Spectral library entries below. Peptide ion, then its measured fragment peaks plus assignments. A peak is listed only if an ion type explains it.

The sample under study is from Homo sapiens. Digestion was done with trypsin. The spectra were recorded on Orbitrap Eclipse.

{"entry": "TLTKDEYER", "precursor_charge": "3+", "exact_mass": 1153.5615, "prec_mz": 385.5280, "m_z": [84.044, 84.081, 86.096, 112.087, 136.075, 158.092, 175.119, 187.144, 212.140, 215.139, 230.150, 304.162, 345.179, 411.685, 420.199, 467.225, 470.724, 596.269, 711.296, 839.396, 940.439], "rel_int": [5, 10, 24, 6, 15, 11, 34, 81, 6, 12, 14, 13, 8, 7, 19, 16, 18, 26, 100, 16, 6], "label": ["imm E-H2O", "imm K-NH3", "imm L/I", "imm R-NH3", "imm Y", "y1-NH3", "y1", "a2", "int(TK-H2O)", "b2", "int(TK)", "y2", "int(TKD)", "y6-NH3++", "y6++", "y3", "y7++", "y4", "y5", "y6", "y7"]}
Certainty: 99%